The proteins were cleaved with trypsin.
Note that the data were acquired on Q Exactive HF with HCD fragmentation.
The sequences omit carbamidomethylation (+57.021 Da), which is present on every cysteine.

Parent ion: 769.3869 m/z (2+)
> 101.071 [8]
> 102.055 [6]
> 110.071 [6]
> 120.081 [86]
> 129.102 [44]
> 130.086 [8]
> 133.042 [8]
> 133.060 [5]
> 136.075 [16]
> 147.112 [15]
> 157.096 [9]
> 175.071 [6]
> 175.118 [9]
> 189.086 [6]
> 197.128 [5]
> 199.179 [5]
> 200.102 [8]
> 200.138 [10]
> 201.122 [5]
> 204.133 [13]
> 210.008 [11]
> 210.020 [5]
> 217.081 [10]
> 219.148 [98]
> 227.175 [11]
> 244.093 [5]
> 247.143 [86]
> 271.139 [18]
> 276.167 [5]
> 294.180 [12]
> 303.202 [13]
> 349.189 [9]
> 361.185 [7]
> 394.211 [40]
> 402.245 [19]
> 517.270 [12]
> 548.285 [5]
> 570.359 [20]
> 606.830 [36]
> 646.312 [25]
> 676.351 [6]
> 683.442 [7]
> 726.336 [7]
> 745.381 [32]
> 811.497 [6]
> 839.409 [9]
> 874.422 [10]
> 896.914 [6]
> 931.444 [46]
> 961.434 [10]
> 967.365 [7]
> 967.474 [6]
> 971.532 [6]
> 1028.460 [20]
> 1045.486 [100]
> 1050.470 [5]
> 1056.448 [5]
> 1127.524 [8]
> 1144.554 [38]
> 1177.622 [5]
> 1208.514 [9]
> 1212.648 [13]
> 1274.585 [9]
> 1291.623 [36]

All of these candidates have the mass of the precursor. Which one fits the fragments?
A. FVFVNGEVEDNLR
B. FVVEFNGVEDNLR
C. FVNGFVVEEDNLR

Candidate A, FVFVNGEVEDNLR.

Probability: 99%
Marked peaks:
ion	m/z
y1 +R	175.12
y3 +NL	402.25
y4 +D	517.27
y5 +E	646.31
y6 +V	745.38
y7 +E	874.42
y8 +G	931.44
y9 +N	1045.49
y10 +V	1144.55
y11 +F	1291.62
b2 +FV	247.14
b3 +F	394.21
y9-17	1028.46
y10-17	1127.52
y11-17	1274.59
a2	219.15
internal-VNG	271.14
internal-FVN	361.19
immonium E	102.06
immonium F	120.08